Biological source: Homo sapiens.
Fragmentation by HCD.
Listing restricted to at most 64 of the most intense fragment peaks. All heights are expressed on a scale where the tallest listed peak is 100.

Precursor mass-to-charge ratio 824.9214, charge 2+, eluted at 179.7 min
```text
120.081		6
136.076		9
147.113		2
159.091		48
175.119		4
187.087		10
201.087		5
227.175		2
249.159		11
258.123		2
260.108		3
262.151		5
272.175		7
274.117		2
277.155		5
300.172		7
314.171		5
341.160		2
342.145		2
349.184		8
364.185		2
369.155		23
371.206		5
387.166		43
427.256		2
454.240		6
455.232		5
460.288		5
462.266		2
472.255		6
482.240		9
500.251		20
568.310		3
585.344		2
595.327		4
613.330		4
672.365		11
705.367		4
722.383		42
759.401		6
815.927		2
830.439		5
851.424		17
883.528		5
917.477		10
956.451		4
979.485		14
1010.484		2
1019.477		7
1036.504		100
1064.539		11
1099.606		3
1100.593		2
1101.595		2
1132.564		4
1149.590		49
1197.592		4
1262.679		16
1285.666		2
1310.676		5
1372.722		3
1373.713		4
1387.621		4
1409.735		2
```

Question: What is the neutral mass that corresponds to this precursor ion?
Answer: Computed: 1647.828 Da. Method: (m/z − 1.00728) × 2.

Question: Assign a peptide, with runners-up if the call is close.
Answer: EAWLLGQEPYLSSR
Match probability: 99%
Close rivals: none in contention

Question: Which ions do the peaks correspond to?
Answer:
| m/z | ion |
|---|---|
| 175.119 | y_1 |
| 262.151 | y_2 |
| 349.184 | y_3 |
| 462.266 | y_4 |
| 722.383 | y_6 |
| 851.424 | y_7 |
| 979.485 | y_8 |
| 1036.504 | y_9 |
| 1149.590 | y_10 |
| 1262.679 | y_11 |
| 201.087 | b_2 |
| 387.166 | b_3 |
| 500.251 | b_4 |
| 613.330 | b_5 |
| 1019.477 | y_9-NH3 |
| 1132.564 | y_10-NH3 |
| 369.155 | b_3-H2O |
| 482.240 | b_4-H2O |
| 595.327 | b_5-H2O |
| 472.255 | a_4 |
| 227.175 | internal LL |
| 249.159 | internal YL-CO |
| 258.123 | internal AW |
| 272.175 | internal WL-CO |
| 277.155 | internal YL |
| 300.172 | internal WL |
| 364.185 | internal YLS |
| 371.206 | internal AWL |
| 136.076 | imm(Y) |
| 159.091 | imm(W) |

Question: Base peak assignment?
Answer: The peak at m/z 1036.504 is the ion y_9, which here means the last 9 residues (GQEPYLSSR), charge 1+.

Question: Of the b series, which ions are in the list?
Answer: b2, b3, b4 and b5.

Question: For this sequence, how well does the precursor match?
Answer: The m/z should be 824.9201 in theory, so the error is +1.6 ppm.

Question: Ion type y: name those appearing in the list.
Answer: y1, y2, y3, y4, y6, y7, y8, y9, y10 and y11.